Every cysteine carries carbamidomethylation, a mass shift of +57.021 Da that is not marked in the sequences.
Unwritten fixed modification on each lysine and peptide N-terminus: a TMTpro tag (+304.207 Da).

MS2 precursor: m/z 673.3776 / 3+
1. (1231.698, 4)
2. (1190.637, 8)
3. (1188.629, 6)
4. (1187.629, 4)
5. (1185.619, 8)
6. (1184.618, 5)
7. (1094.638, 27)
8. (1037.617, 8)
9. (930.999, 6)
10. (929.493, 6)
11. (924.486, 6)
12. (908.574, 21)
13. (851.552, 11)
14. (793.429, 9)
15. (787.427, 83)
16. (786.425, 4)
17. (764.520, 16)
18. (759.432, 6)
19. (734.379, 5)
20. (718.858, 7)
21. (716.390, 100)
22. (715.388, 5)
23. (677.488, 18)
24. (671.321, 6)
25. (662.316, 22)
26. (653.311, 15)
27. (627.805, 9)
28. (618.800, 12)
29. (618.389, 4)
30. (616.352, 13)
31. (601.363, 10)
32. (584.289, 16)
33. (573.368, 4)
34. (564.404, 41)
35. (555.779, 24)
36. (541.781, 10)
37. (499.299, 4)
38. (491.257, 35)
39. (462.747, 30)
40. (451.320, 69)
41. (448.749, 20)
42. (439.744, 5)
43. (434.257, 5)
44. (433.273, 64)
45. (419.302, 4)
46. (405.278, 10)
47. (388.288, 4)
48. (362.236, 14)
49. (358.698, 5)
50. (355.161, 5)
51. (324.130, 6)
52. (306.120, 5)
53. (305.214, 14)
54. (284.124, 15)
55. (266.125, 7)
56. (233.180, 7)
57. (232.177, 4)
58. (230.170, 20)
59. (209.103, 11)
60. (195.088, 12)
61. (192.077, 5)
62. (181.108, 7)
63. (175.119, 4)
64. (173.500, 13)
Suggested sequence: GAPADAHGEGSSLLK - 0.99
Modifications: only the fixed ones
Calculated monoisotopic mass: 2017.1089 Da
Explained intensity: 80%
Bond coverage: 13 of 14
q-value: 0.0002
From protein: Oxidation resistance protein 1 (Oxr1, Q4V8B0)
Protein positions: 526-540
Observed mass: 2017.111 Da
Order taken from the database: P3-A4
Fragment ions: {"451.320": "y1", "564.404": "y2", "677.488": "y3", "764.520": "y4", "851.552": "y5", "908.574": "y6", "1037.617": "y7", "1094.638": "y8", "1231.698": "y9", "616.352": "y9(2+)", "793.429": "y13(2+)", "362.236": "b1", "433.273": "b2", "601.363": "b4", "716.390": "b5", "787.427": "b6", "924.486": "b7", "462.747": "b7(2+)", "491.257": "b8(2+)", "555.779": "b9(2+)", "584.289": "b10(2+)", "627.805": "b11(2+)", "671.321": "b12(2+)", "618.800": "b11-18(2+)", "662.316": "b12-18(2+)", "718.858": "b13-18(2+)", "405.278": "a2", "573.368": "a4", "759.432": "a6", "181.108": "AH-28 internal", "195.088": "HG internal", "209.103": "AH internal", "266.125": "AHG internal", "284.124": "PAD internal", "324.130": "DAH internal", "355.161": "APAD internal", "305.214": "intact tag"}

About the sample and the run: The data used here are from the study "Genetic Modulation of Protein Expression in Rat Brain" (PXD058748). Sampled organism(s): Rattus norvegicus. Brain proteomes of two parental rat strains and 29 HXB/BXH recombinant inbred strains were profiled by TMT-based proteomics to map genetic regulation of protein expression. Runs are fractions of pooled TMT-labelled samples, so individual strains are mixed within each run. Sample conditions: material: whole brain. Digestion of the proteins employed trypsin. Acquisition details: instrument Orbitrap Fusion, fragmentation HCD.